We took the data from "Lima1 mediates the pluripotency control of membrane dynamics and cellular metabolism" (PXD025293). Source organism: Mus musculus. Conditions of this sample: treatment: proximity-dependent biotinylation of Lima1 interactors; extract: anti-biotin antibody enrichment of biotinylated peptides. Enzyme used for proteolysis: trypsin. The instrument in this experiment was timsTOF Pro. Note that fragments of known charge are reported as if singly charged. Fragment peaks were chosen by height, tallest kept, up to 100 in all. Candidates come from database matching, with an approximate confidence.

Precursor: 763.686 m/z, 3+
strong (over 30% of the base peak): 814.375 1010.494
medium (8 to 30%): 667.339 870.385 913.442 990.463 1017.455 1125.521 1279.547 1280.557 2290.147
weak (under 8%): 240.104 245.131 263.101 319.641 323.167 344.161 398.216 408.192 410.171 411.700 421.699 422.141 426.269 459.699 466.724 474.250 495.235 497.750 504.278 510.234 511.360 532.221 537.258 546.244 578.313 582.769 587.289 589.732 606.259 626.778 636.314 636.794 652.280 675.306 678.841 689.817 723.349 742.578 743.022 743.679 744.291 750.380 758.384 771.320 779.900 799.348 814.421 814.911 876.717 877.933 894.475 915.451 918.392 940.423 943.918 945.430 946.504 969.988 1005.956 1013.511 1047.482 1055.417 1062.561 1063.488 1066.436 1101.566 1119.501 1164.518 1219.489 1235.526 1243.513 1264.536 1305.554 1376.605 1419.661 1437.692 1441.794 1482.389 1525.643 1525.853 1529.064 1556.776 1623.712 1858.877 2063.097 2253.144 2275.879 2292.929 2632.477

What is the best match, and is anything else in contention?
VNWHDFAFFDPVM(ox)YESLR
Certainty: very strong

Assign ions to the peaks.
int. DF = 263.10, int. PVM(ox) = 344.16, int. FFD = 410.17, y4 = 504.28, b4 = 537.26, b9++ = 582.77, y10++ = 636.79, b5 = 652.28, y5 = 667.34, y6-CH4SO = 750.38, b6 = 799.35, y6 = 814.38, b7 = 870.39, y7 = 913.44, y15++ = 945.43, y8 = 1010.49, b8 = 1017.46, y9 = 1125.52, b9 = 1164.52, b10 = 1279.55, b10 iso1 = 1280.56, b11 = 1376.61, y11 = 1419.66

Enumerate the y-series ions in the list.
y4, y5, y6, y7, y8, y9, y10, y11 and y15.